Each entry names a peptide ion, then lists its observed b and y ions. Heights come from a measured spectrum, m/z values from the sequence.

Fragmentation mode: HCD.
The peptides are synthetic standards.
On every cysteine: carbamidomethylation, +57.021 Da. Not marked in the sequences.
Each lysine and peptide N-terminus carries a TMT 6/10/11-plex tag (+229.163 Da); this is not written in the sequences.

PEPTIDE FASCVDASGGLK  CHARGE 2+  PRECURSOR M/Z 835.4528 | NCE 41
[376.276,800] y1; [377.239,1000] b1; [448.276,650] b2; [489.360,180] y2; [535.308,440] b3; [546.381,240] y3
[603.403,390] y4; [647.337,20] y11²⁺; [690.435,330] y5; [695.338,480] b4; [761.472,550] y6; [794.407,150] b5
[876.499,220] y7; [909.434,770] b6; [975.567,80] y8; [980.471,150] b7; [1067.503,100] b8; [1124.524,60] b9
[1135.598,50] y9; [1181.546,120] b10; [1222.630,70] y10; [1293.667,70] y11; [1294.630,60] b11

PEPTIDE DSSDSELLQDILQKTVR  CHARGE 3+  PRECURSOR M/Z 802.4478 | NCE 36
[175.119,400] y1; [274.187,70] y2; [345.197,250] b1; [366.750,30] y4²⁺; [375.235,90] y3; [430.779,50] y5²⁺
[432.229,70] b2; [487.321,100] y6²⁺; [519.261,50] b3; [543.863,1000] y7²⁺; [601.377,90] y8²⁺; [634.288,600] b4
[665.406,180] y9²⁺; [721.320,150] b5; [721.948,120] y10²⁺; [732.493,90] y4; [778.490,190] y11²⁺; [843.012,30] y12²⁺
[850.363,910] b6; [860.552,200] y5; [886.528,390] y13²⁺; [944.041,60] y14²⁺; [963.447,770] b7; [973.636,250] y6
[987.557,60] y15²⁺; [1016.054,110] b14²⁺; [1031.073,230] y16²⁺; [1066.578,110] b15²⁺; [1076.531,360] b8; [1086.720,170] y7
[1116.112,300] b16²⁺; [1201.747,280] y8; [1204.589,70] b9; [1319.616,510] b10; [1329.805,280] y9; [1432.700,40] b11
[1442.889,130] y10; [1545.785,30] b12

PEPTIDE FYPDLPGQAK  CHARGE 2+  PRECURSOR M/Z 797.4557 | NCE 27
[365.226,20] y5²⁺; [376.276,200] y1; [377.239,610] b1; [421.768,10] y6²⁺; [447.313,140] y2; [527.808,50] y8²⁺
[540.302,1000] b2; [575.371,30] y3; [609.340,130] y9²⁺; [632.393,70] y4; [637.355,20] b3; [729.446,840] y5
[752.382,950] b4; [842.530,820] y6; [865.466,420] b5; [957.557,50] y7; [962.518,10] b6; [1019.540,30] b7
[1054.609,830] y8; [1147.599,60] b8; [1217.673,260] y9

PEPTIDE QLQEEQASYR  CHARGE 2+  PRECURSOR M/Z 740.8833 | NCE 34
[175.119,571] y1; [358.229,1000] b1; [471.313,428] b2; [599.371,286] b3; [624.310,286] y5; [728.414,286] b4
[753.353,143] y6; [857.457,143] b5; [1123.538,143] y9

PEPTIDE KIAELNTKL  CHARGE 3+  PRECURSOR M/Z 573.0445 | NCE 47
[132.102,20] y1; [294.218,740] b1²⁺; [350.760,460] b2²⁺; [386.278,620] b3²⁺; [450.800,1000] b4²⁺; [489.360,330] y2
[507.342,250] b5²⁺; [564.363,250] b6²⁺; [587.428,490] b1; [590.407,250] y3; [614.887,50] b7²⁺; [700.512,170] b2
[704.450,280] y4; [771.549,140] b3; [817.534,110] y5; [900.592,240] b4; [946.577,60] y6; [1013.676,50] b5
[1017.614,100] y7; [1127.719,80] b6; [1130.698,50] y8; [1228.767,40] b7

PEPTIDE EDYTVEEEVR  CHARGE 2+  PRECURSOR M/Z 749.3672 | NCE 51
[175.119,760] y1; [274.187,450] y2; [359.213,240] b1; [403.230,60] y3; [474.240,1000] b2; [532.273,50] y4
[637.303,330] b3; [661.315,20] y5; [738.351,300] b4; [760.384,20] y6; [837.419,60] b5; [966.462,30] b6
[1024.495,20] y8

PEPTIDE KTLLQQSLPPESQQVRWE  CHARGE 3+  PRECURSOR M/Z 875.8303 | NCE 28
[334.140,10] y2; [344.742,10] b2²⁺; [401.284,50] b3²⁺; [457.826,80] b4²⁺; [490.241,40] y3; [521.855,150] b5²⁺
[579.781,40] y9²⁺; [585.884,250] b6²⁺; [587.428,20] b1; [589.309,20] y4; [628.307,890] y10²⁺; [629.400,760] b7²⁺
[684.849,30] y11²⁺; [685.942,1000] b8²⁺; [717.368,20] y5; [734.469,20] b9²⁺; [801.560,20] b3; [845.426,20] y6
[847.516,30] b11²⁺; [914.644,20] b4; [932.458,50] y7; [1019.091,20] b14²⁺; [1042.703,30] b5; [1061.501,10] y8
[1068.625,10] b15²⁺; [1146.676,10] b16²⁺; [1158.554,110] y9; [1170.761,20] b6; [1255.607,590] y10; [1368.691,30] y11
[1370.877,120] b8; [1455.723,30] y12; [1583.781,10] y13

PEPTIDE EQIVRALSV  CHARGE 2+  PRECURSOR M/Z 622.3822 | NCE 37
[118.086,100] y1; [205.118,660] y2; [318.202,40] y3; [359.213,630] b1; [428.266,890] b5²⁺; [443.279,30] y8²⁺
[463.785,310] b6²⁺; [487.271,520] b2; [520.327,470] b7²⁺; [545.341,150] y5; [563.843,570] b8²⁺; [600.355,1000] b3
[644.409,170] y6; [699.424,350] b4; [757.493,130] y7; [855.525,10] b5; [885.552,370] y8; [1039.646,20] b7

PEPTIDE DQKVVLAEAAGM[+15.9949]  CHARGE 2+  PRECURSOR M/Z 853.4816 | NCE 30
[166.053,210] y1; [223.075,260] y2; [294.112,120] y3; [345.197,180] b1; [365.149,60] y4; [473.256,30] b2
[494.192,20] y5; [565.229,20] y6; [571.371,480] b6²⁺; [606.889,490] b7²⁺; [671.411,1000] b8²⁺; [678.313,10] y7
[706.929,780] b9²⁺; [742.448,430] b10²⁺; [770.959,210] b11²⁺; [830.514,60] b3; [929.582,80] b4; [1028.651,100] b5
[1141.734,70] b6; [1212.772,50] b7; [1341.814,60] b8; [1412.851,40] b9; [1483.888,20] b10

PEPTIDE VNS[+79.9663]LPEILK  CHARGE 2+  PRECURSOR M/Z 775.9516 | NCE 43
[329.239,660] b1; [376.276,1000] y1; [443.282,390] b2; [489.360,550] y2; [602.444,240] y3; [731.486,50] y4
[828.539,590] y5; [941.623,90] y6

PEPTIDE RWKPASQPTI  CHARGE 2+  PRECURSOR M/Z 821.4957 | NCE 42
[132.102,80] y1; [233.150,930] y2; [330.202,700] y3; [386.271,890] b1; [549.353,570] b5²⁺; [572.351,480] b2
[592.869,940] b6²⁺; [656.898,1000] b7²⁺; [705.424,150] b8²⁺; [713.383,120] y7; [755.948,120] b9²⁺; [929.609,130] b3
[1097.698,100] b5; [1184.730,300] b6; [1312.789,220] b7

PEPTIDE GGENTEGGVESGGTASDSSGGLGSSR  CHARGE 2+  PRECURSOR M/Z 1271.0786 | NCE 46
[175.119,430] y1; [262.151,110] y2; [287.192,300] b1; [344.213,330] b2; [349.183,70] y3; [406.204,130] y4
[473.256,640] b3; [519.289,90] y5; [576.310,100] y6; [587.299,600] b4; [633.331,150] y7; [688.346,190] b5
[720.363,130] y8; [807.396,1000] y9; [817.389,360] b6; [874.410,250] b7; [931.432,470] b8; [1009.454,70] y11
[1030.500,110] b9; [1080.492,50] y12; [1159.543,90] b10; [1382.614,50] y16

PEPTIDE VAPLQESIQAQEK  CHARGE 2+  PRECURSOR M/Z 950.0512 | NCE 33
[329.239,1000] b1; [376.276,570] y1; [400.276,990] b2; [505.318,230] y2; [610.413,100] b4; [633.377,260] y3
[704.414,380] y4; [738.471,70] b5; [832.473,310] y5; [867.514,160] b6; [945.557,60] y6; [954.546,170] b7
[1032.589,340] y7; [1161.631,280] y8; [1195.688,90] b9; [1266.725,70] b10; [1289.690,90] y9; [1499.827,530] y11
[1523.827,80] b12; [1570.864,280] y12

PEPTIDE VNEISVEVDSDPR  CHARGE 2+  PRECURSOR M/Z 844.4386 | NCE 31
[175.119,30] y1; [272.172,1000] y2; [329.239,30] b1; [443.282,10] b2; [474.231,30] y4; [572.324,50] b3
[685.408,50] b4; [772.440,30] b5; [871.509,40] b6; [1000.551,50] b7; [1099.620,30] b8; [1214.647,60] b9
[1359.639,20] y12; [1416.706,400] b11